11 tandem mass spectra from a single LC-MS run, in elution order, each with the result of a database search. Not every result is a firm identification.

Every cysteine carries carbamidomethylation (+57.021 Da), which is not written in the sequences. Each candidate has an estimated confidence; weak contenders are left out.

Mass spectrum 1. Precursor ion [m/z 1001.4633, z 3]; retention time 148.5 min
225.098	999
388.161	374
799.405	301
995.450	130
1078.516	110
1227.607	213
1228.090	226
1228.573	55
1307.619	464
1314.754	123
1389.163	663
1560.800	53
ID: SHYCGQLNESLDGQEVTLCGWVHRR as its M+1 isotope
Confidence: 60%
What each peak is: 799.405 y13++; 1078.516 y18++; 1227.607 y21++; 1307.619 y22++; 1389.163 y23++; 225.098 b2; 388.161 b3; 995.450 precursor-NH3+++

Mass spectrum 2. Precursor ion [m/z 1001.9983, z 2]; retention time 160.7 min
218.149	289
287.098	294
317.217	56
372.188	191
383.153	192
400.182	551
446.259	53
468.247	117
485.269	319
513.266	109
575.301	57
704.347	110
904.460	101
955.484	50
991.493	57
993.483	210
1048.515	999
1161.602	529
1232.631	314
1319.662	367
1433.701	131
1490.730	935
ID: IN(deam)GNIGNSALGSSIEEEVAK
Confidence: 95%
Formula: C83H139N23O34 | Mass error: -1.7 ppm | Bond coverage: 14 of 19 | Taxon: Pseudomonas putida | Residues the ladder does not order: I1-N4, S13-I14, A19-K20
What each peak is: 218.149 y2; 317.217 y3; 446.259 y4; 575.301 y5; 704.347 y6; 904.460 y8; 991.493 y9; 1048.515 y10; 1161.602 y11; 1232.631 y12; 1319.662 y13; 1433.701 y14; 1490.730 y15; 400.182 b4; 513.266 b5; 955.484 b10; 383.153 b4-NH3; 372.188 a4; 485.269 a5; 993.483 precursor-NH3++; 287.098 internal-N(deam)GN

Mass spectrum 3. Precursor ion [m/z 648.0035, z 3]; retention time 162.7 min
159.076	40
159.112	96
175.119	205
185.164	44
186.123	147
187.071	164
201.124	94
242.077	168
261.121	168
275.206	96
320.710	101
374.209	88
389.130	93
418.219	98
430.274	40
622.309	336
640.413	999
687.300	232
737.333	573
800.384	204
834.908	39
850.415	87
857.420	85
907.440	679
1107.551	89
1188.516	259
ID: VRDDGSGISADDLPLALAR as its M+1 isotope
Confidence: 75%
Alternative assignments: VRDDGSGIASDDLPLALAR as its M+1 isotope - 15%
Different peptides fit this precursor.
What each peak is, assuming the first: 175.119 y1; 430.274 y4; 640.413 y6; 320.710 y6++; 687.300 b7; 800.384 b8; 1188.516 b12; 834.908 y17-NH3++; 389.130 internal-SADD

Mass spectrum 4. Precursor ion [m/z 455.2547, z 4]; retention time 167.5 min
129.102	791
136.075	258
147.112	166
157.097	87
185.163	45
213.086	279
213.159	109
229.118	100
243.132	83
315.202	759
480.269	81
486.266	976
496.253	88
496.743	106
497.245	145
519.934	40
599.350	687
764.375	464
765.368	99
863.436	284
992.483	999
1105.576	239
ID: FYRPAEVELLIGNPAK as its M+1 isotope
Confidence: 99%
Formula: C85H133N21O23 | Bond coverage: 7 of 15 | Taxon: Pseudomonas putida | Residues the ladder does not order: F1-E6, G12-N13, P14-A15
What each peak is: 147.112 y1; 315.202 y3; 486.266 y5; 599.350 y6; 764.375 b6; 863.436 b7; 992.483 b8; 496.743 b8++; 129.102 y1-H2O; 229.118 internal-EV; 243.132 internal-EL; 136.075 immonium Y; 497.245 b8++ iso1

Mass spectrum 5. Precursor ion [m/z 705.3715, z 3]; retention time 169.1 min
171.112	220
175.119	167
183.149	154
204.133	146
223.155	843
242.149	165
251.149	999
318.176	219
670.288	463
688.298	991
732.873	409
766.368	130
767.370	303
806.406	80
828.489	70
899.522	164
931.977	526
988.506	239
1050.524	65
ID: HLNSSDRVLVIDDFLANGK as its M+1 isotope
Confidence: 90%
Formula: C92H149N27O30 | Bond coverage: 5 of 18 | Taxon: Pseudomonas putida | Residues the ladder does not order: H1-L2, N3-D13, L15-A16, G18-K19
What each peak is: 204.133 y2; 318.176 y3; 931.977 y17++; 251.149 b2; 732.873 b13++; 806.406 b14++; 223.155 a2

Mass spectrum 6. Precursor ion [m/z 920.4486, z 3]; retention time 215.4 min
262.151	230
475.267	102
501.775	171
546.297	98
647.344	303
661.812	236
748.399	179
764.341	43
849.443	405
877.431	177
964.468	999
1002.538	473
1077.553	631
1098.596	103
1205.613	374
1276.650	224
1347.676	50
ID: AFSCVAQLGSFTAAAAQLDTTTANVSR as its M+1 isotope
Confidence: 99%
Formula: C117H188N34O41S | Bond coverage: 13 of 26 | Taxon: Pseudomonas putida | Residues the ladder does not order: A1-Q7, G9-A14, N24-V25, S26-R27
What each peak is: 262.151 y2; 475.267 y4; 546.297 y5; 647.344 y6; 748.399 y7; 849.443 y8; 964.468 y9; 1077.553 y10; 1205.613 y11; 1276.650 y12; 1347.676 y13; 764.341 b7; 877.431 b8

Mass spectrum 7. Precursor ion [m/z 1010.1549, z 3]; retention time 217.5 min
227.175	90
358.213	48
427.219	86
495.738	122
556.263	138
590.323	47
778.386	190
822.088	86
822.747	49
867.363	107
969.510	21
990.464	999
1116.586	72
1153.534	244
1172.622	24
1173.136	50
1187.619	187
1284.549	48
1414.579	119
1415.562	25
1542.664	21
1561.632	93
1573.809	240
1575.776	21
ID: LVQAGCNLLFAPTVEEMYPDGMSVQTR as its M+2 isotope
Confidence: 90%
Formula: C131H208N34O42S3 | Bond coverage: 9 of 26 | Taxon: Pseudomonas putida | Residues the ladder does not order: L1-L9, P12-V14, P19-D20, G21-M22, S23-R27
What each peak is: 590.323 y5; 778.386 y7; 990.464 y9; 495.738 y9++; 1153.534 y10; 1284.549 y11; 1542.664 y13; 969.510 b9; 1116.586 b10; 1187.619 b11; 227.175 internal-LL; 427.219 internal-PTVE; 556.263 internal-PTVEE

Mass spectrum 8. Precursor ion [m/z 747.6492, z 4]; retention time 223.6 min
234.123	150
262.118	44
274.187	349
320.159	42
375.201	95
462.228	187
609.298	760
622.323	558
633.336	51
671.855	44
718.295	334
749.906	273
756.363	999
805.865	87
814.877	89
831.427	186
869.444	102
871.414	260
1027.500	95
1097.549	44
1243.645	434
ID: LAPVAPLYAADELYGVVPADAKQPFDVR as its M+2 isotope
Confidence: 60%
What each peak is: 274.187 y2; 633.336 y5; 1243.645 y11; 622.323 y11++; 671.855 y12++; 749.906 y14++; 831.427 y15++; 320.159 internal-YGV

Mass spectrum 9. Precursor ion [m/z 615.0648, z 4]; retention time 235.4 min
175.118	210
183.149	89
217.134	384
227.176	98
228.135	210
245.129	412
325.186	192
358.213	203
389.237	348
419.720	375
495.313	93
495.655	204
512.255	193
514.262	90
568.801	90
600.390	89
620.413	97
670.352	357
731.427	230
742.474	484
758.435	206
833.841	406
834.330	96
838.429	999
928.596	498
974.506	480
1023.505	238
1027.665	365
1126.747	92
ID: MTPLNLYVNSWLNAPAHTAWR as its M+2 isotope
Confidence: 90%
Formula: C113H167N31O29S | Bond coverage: 5 of 20 | Taxon: Pseudomonas putida | Residues the ladder does not order: M1-L6, Y7-W11, N13-A14, P15-W20
What each peak is: 175.118 y1; 838.429 y7; 419.720 y7++; 1023.505 y9; 512.255 y9++; 568.801 y10++; 670.352 b6; 325.186 internal-PLN

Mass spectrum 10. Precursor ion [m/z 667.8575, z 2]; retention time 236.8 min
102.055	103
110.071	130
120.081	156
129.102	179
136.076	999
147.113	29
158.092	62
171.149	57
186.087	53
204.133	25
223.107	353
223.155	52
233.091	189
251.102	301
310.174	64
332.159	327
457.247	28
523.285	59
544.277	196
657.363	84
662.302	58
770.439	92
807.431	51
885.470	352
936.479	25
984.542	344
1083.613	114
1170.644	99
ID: YSVVDLLSFYK as its M+1 isotope
Confidence: 99%
Formula: C65H96N12O18 | Bond coverage: 10 of 10 | Taxon: Pseudomonas putida | Residues the ladder does not order: none
What each peak is: 147.113 y1; 310.174 y2; 457.247 y3; 544.277 y4; 657.363 y5; 770.439 y6; 885.470 y7; 984.542 y8; 1083.613 y9; 1170.644 y10; 251.102 b2; 129.102 y1-H2O; 233.091 b2-H2O; 332.159 b3-H2O; 223.107 a2; 120.081 immonium F; 136.076 immonium Y

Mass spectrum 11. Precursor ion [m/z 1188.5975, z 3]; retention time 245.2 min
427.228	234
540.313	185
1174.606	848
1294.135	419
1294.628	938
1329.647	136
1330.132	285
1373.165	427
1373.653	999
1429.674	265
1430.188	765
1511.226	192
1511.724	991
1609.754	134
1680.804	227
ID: LAQNLYISAPSMAQHAALACFQPEALAIFEER as its M+3 isotope
Confidence: 75%
Alternative assignments: LAQNLYISAPSMAQ(deam)HAALACFQPEALAIFEER as its M+2 isotope - 15%
The extra dalton could be deamidation or an isotope peak.
Taxon: Pseudomonas putida
What each peak is, assuming the first: 1174.606 y10; 1609.754 y13; 1680.804 y14; 1294.135 y23++; 1329.647 y24++; 1373.165 y25++; 1429.674 y26++; 1511.226 y27++; 427.228 b4; 540.313 b5; 1294.628 y23++ iso1; 1430.188 y26++ iso1; 1511.724 y27++ iso1

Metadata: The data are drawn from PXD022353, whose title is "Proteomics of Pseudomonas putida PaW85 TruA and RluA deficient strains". Sample from Pseudomonas putida KT2440. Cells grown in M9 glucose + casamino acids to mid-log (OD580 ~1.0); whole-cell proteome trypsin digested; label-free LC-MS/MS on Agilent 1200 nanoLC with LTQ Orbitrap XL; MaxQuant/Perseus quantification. Sample details: strain: PaW85 (KT2440 isogenic); material: whole cells; genotype: rluA deletion; medium: M9 glucose + casamino acids; time: mid-log phase. The peptides come from proteins digested with trypsin. Instrument of acquisition: LTQ Orbitrap XL.